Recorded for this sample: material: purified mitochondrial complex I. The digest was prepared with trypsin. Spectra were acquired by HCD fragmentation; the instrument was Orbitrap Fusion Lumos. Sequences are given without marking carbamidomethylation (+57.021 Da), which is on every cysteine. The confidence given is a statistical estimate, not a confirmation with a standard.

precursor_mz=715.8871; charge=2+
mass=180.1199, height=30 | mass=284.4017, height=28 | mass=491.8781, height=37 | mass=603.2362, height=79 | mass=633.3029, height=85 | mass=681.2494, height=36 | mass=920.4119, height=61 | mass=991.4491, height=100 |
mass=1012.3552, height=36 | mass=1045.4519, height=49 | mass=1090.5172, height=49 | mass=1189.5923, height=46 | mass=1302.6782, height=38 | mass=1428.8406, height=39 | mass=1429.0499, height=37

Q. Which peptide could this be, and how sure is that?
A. KLVVASAEPTCQK - 0.99

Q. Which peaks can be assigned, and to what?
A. 633.30 [y5], 920.41 [y8 +SAE], 991.45 [y9 +A], 1090.52 [y10 +V], 1189.59 [y11 +V], 1302.68 [y12 +L]

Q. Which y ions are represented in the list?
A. y5, y8, y9, y10, y11 and y12.

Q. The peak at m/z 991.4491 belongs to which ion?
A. The peak at m/z 991.4491 comes from y9, that is, the last 9 residues (ASAEPTCQK), charge 1+.

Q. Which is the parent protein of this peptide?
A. Bys1 family protein (CTHT_0027570, G0S763, Chaetomium thermophilum), residues 113 to 125.

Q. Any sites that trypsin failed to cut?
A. Count: 1. Location: after K1.